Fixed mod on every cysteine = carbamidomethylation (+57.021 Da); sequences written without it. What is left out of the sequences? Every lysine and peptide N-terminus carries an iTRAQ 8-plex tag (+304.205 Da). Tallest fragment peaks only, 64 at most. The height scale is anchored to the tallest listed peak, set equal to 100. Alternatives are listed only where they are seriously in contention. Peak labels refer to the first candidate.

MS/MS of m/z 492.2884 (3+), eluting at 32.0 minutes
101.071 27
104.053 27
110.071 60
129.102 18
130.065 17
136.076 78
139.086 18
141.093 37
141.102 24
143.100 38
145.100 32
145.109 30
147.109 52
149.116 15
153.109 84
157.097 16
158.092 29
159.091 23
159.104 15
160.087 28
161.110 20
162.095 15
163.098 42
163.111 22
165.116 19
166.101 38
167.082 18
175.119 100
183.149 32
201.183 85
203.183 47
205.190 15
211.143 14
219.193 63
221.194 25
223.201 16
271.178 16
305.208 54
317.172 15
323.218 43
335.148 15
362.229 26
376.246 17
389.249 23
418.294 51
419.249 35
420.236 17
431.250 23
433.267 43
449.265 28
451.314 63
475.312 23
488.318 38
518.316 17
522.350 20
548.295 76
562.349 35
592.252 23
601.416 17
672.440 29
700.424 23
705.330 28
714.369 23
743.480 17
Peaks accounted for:
101.071  Q immonium
158.092  y1-17
175.119  y1
271.178  y2-17
389.249  y3
433.267  b1
488.318  y4
548.295  b2
672.440  y6
714.369  b4-18
743.480  y7
Sequence: QDPSAALVTLR [confident, 99%]
Explained intensity: 20%; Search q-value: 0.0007; Residues the ladder does not order: P3-S4, A6-L7, T9-L10

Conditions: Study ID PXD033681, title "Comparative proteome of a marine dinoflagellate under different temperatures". Sample: Prorocentrum donghaiense. Sample details: material: cells; medium: K medium in filtered seawater (30 psu); itraq mix: 19, 22, 25 and 28 °C, two biological replicates each. The digest was prepared with trypsin. Instrument and fragmentation method: Q Exactive, HCD.